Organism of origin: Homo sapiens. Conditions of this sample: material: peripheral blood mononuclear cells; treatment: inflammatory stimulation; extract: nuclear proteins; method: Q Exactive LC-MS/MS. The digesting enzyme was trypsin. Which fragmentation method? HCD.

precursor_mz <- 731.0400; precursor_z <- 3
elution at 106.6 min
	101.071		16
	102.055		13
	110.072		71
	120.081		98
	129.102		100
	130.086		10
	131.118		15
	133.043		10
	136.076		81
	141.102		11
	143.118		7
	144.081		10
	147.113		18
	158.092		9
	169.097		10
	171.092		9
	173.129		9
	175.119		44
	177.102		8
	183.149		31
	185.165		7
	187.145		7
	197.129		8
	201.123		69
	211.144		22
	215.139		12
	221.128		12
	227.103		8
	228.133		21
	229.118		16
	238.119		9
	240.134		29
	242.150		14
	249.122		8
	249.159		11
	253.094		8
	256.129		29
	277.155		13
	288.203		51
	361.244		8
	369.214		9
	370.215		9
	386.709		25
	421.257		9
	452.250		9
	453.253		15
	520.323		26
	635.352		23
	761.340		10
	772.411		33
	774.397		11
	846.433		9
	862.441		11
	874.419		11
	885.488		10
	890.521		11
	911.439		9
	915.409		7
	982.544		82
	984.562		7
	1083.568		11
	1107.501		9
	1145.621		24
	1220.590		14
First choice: DIEKAC[Carbamidomethyl]QSIYPLHDVFVR via the M+1 peak
Probability correct: 0.90
Intensity explained: 56%
Source protein: Small ribosomal subunit protein eS1 (RPS3A, P61247)
Location: 196-213
Protein's organism: Homo sapiens
Precursor neutral mass: 2190.098 Da (M+1 peak)
Peaks accounted for:
	101.071		16 <immonium Q>
	102.055		13 <immonium E>
	110.072		71 <immonium H>
	120.081		98 <immonium F>
	129.102		100 <?>
	130.086		10 <?>
	131.118		15 <?>
	133.043		10 <immonium C(cam)>
	136.076		81 <immonium Y>
	141.102		11 <?>
	143.118		7 <?>
	144.081		10 <?>
	147.113		18 <?>
	158.092		9 <y1-17>
	169.097		10 <?>
	171.092		9 <?>
	173.129		9 <?>
	175.119		44 <y1>
	177.102		8 <?>
	183.149		31 <internal-PL-28>
	185.165		7 <?>
	187.145		7 <?>
	197.129		8 <?>
	201.123		69 <a2>
	211.144		22 <internal-PL>
	215.139		12 <?>
	221.128		12 <?>
	227.103		8 <?>
	228.133		21 <?>
	229.118		16 <b2>
	238.119		9 <?>
	240.134		29 <?>
	242.150		14 <?>
	249.122		8 <?>
	249.159		11 <internal-IY-28>
	253.094		8 <internal-HD>
	256.129		29 <?>
	277.155		13 <internal-IY>
	288.203		51 <?>
	361.244		8 <?>
	369.214		9 <?>
	370.215		9 <?>
	386.709		25 <y6(2+)>
	421.257		9 <y3>
	452.250		9 <?>
	453.253		15 <?>
	520.323		26 <y4>
	635.352		23 <y5>
	761.340		10 <?>
	772.411		33 <y6>
	774.397		11 <?>
	846.433		9 <?>
	862.441		11 <?>
	874.419		11 <?>
	885.488		10 <y7>
	890.521		11 <?>
	911.439		9 <?>
	915.409		7 <?>
	982.544		82 <y8>
	984.562		7 <?>
	1083.568		11 <?>
	1107.501		9 <?>
	1145.621		24 <y9>
	1220.590		14 <?>